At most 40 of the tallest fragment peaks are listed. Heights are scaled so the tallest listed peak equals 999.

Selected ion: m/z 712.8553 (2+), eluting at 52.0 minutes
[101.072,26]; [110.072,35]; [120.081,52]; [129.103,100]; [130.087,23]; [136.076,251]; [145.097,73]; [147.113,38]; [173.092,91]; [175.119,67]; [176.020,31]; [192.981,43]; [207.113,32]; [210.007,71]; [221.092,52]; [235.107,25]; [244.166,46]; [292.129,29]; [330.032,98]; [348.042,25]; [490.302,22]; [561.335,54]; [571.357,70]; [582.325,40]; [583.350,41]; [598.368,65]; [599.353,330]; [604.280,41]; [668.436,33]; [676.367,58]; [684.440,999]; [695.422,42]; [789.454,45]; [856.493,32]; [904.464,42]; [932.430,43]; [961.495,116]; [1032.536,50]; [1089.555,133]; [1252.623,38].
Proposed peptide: TAYGAGDLDATTLR (prob. 99%)
Modified residues: none | Chemical formula: C60H97N17O23 | Precursor error: +1.2 ppm | Share of listed intensity explained: 31% | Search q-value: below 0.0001 | Protein: TUG ubiquitin-like domain-containing protein (Esi_0245_0032, D7FT66) | Residues: 144-157 | Species: Ectocarpus siliculosus | Order taken from the database: T1-A2, T11-L13
Peak assignments:
136.08 → Y immonium
145.10 → a2
173.09 → b2
175.12 → y1
292.13 → int. AYG
490.30 → y4
561.34 → y5
676.37 → y6
789.45 → y7
904.46 → y8
961.50 → y9
1032.54 → y10
1089.56 → y11
1252.62 → y12

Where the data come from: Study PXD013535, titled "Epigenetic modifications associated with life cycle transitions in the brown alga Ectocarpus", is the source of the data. organism=Ectocarpus siliculosus. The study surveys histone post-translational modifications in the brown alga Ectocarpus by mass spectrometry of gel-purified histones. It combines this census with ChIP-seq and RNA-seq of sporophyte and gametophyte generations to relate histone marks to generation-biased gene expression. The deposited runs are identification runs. Sample conditions: strain: Ec32; material: histones from isolated nuclei; extract: acid-extracted histones, SDS-PAGE gel band, protease digest. Digestion was done with trypsin. MS instrument: Q Exactive HF-X | fragmentation: HCD.